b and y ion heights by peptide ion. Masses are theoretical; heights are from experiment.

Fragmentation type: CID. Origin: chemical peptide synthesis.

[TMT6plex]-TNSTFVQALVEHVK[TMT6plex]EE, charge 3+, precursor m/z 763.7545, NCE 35
331.218  0.01 b1
367.218  0.01 y4 2+
435.748  0.26 y5 2+
445.261  0.04 b2
500.269  0.07 y6 2+
532.293  0.09 b3
549.803  0.12 y7 2+
606.345  0.07 y8 2+
633.341  0.24 b4
634.361  1.00 y3
641.864  0.09 y9 2+
705.893  0.16 y10 2+
733.429  0.64 y4
755.427  0.03 y11 2+
778.917  0.53 b12 2+
780.409  0.80 b5
828.962  0.53 y12 2+
870.488  0.79 y5
879.477  0.36 b6
923.001  0.03 y14 2+
980.023  0.04 y15 2+
999.531  0.67 y6
1007.080  0.01 b14 2+
1007.536  0.21 b7
1078.573  0.30 b8
1098.599  0.39 y7
1191.657  0.20 b9
1211.683  0.11 y8
1282.720  0.08 y9
1290.725  0.16 b10
1410.779  0.03 y10
1419.768  0.22 b11

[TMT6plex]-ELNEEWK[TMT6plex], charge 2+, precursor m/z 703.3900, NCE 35
359.213  0.34 b1
376.276  0.22 y1
472.297  0.22 b2
562.355  0.48 y2
586.340  0.17 b3
691.398  0.22 y3
715.382  0.15 b4
820.440  1.00 y4
844.425  0.28 b5
934.483  0.18 y5
1030.504  0.09 b6
1047.567  0.19 y6

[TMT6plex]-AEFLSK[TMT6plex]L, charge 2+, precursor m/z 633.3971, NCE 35
301.207  0.13 b1
345.242  0.01 y4 2+
418.776  0.01 y5 2+
430.250  0.39 b2
489.360  0.12 y2
567.850  0.67 b6 2+
576.392  1.00 y3
577.318  0.29 b3
689.476  0.29 y4
690.402  0.27 b4
777.434  0.10 b5
836.544  0.49 y5
965.587  0.32 y6

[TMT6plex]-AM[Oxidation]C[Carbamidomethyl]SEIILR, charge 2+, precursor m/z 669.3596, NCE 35
288.203  0.07 y2
301.207  0.19 b1
322.211  0.02 y5 2+
401.287  0.10 y3
448.243  0.07 b2
514.371  1.00 y4
519.260  0.03 y8 2+
608.273  0.05 b3
643.414  0.06 y5
695.305  0.03 b4
730.446  0.11 y6
824.348  0.79 b5
890.476  0.19 y7
937.432  0.40 b6
1037.512  0.17 y8
1050.516  0.41 b7
1163.600  0.47 b8

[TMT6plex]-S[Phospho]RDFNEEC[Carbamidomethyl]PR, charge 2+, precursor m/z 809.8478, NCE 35
272.172  0.08 y2
345.647  0.01 y5 2+
397.169  0.03 b1
432.202  0.49 y3
465.208  0.02 b5 2+
476.203  0.03 y7 2+
529.729  0.02 b6 2+
553.270  0.10 b2
561.245  0.56 y4
594.250  0.02 b7 2+
611.767  0.12 y9 2+
668.297  0.58 b3
674.266  0.09 b8 2+
690.288  0.20 y5
722.792  0.14 b9 2+
929.408  0.05 b5
951.399  1.00 y7
1058.451  0.21 b6
1066.426  0.18 y8
1187.493  0.16 b7
1222.527  0.07 y9
1347.524  0.10 b8
1444.577  0.01 b9

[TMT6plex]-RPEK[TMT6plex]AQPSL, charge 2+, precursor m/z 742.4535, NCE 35
316.187  0.05 y3
386.271  0.16 b1
483.324  0.02 b2
485.316  0.07 b4 2+
520.834  0.12 b5 2+
584.864  1.00 b6 2+
612.367  0.13 b3
633.390  0.09 b7 2+
676.906  0.26 b8 2+
872.540  0.14 y6
969.625  0.01 b4
1040.662  0.04 b5
1098.636  0.30 y8
1168.720  0.17 b6

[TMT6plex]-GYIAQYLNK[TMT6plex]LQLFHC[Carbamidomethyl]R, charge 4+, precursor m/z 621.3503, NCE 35
236.608  0.02 y3 2+
310.142  0.04 y4 2+
335.150  0.08 y2
366.684  0.02 y5 2+
430.713  0.06 y6 2+
444.259  0.03 y8 3+
450.255  0.11 b2
472.209  0.37 y3
482.273  0.08 y9 3+
487.255  0.08 y7 2+
563.339  0.41 b3
574.322  0.17 y11 3+
634.376  0.26 b4
640.687  0.05 y13 3+
665.884  0.17 y8 2+
716.750  0.11 b14 3+
722.906  1.00 y9 2+
732.361  0.38 y5
755.445  0.39 b9 2+
762.435  0.68 b5
770.094  0.04 b15 3+
779.448  0.61 y10 2+
811.987  0.22 b10 2+
860.420  0.50 y6
876.016  0.21 b11 2+
925.009  0.07 y12 2+
925.498  0.36 b6
932.558  0.09 b12 2+
960.527  0.02 y13 2+
973.504  0.13 y7
1006.093  0.06 b13 2+
1038.582  0.03 b7

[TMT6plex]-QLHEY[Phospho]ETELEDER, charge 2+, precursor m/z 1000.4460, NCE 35
304.162  0.42 y2
358.229  0.31 b1
419.188  0.10 y3
446.206  0.06 y7 2+
471.313  0.38 b2
548.231  0.12 y4
555.247  0.05 b6 2+
608.372  0.28 b3
661.315  0.50 y5
670.292  0.10 b8 2+
737.414  0.42 b4
765.293  0.06 y11 2+
790.358  0.19 y6
791.355  0.14 b10 2+
821.835  0.10 y12 2+
848.869  0.11 b11 2+
891.405  0.31 y7
913.390  0.14 b12 2+
980.444  0.24 b5
1020.448  0.10 y8
1109.487  0.18 b6
1210.534  0.04 b7
1263.478  0.31 y9
1339.577  0.34 b8
1392.520  0.12 y10
1452.661  0.12 b9
1529.579  0.45 y11
1581.703  0.18 b10
1642.663  0.21 y12
1696.730  1.00 b11
1825.773  0.13 b12

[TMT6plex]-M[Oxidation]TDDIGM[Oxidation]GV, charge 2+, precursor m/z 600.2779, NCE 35
322.143  0.10 y3
377.206  0.02 b1
379.165  0.37 y4
478.253  0.04 b2
492.249  0.20 y5
593.280  0.10 b3
708.307  0.16 b4
821.391  1.00 b5
823.350  0.04 y8
878.413  0.35 b6
1025.448  0.22 b7
1082.470  0.04 b8

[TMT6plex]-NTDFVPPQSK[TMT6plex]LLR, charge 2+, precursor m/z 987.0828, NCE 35
344.213  0.03 b1
401.287  0.01 y3
445.261  0.03 b2
535.848  0.01 y7 2+
560.288  0.40 b3
584.374  0.12 y8 2+
707.356  0.47 b4
758.545  0.02 y4
786.943  0.01 b10 2+
806.425  0.53 b5
815.480  0.02 y12 2+
843.485  0.01 b11 2+
845.577  0.03 y5
900.027  0.05 b12 2+
903.477  0.02 b6
1070.688  0.05 y7
1128.589  0.02 b8
1167.741  1.00 y8
1266.810  0.09 y9
1413.878  0.28 y10
1528.905  0.03 y11
1629.953  0.03 y12
1799.047  0.03 b12

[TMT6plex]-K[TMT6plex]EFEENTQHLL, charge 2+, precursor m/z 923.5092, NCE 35
382.245  0.03 y3
561.316  0.01 b5 2+
587.428  0.03 b1
618.337  0.02 b6 2+
668.861  0.03 b7 2+
716.471  0.04 b2
725.394  0.04 y6
732.890  0.33 b8 2+
801.420  1.00 b9 2+
854.437  0.02 y7
857.962  0.74 b10 2+
863.539  0.01 b3
992.582  0.05 b4
1121.624  0.05 b5
1130.548  0.01 y9
1235.667  0.04 b6
1336.715  0.03 b7
1464.773  0.13 b8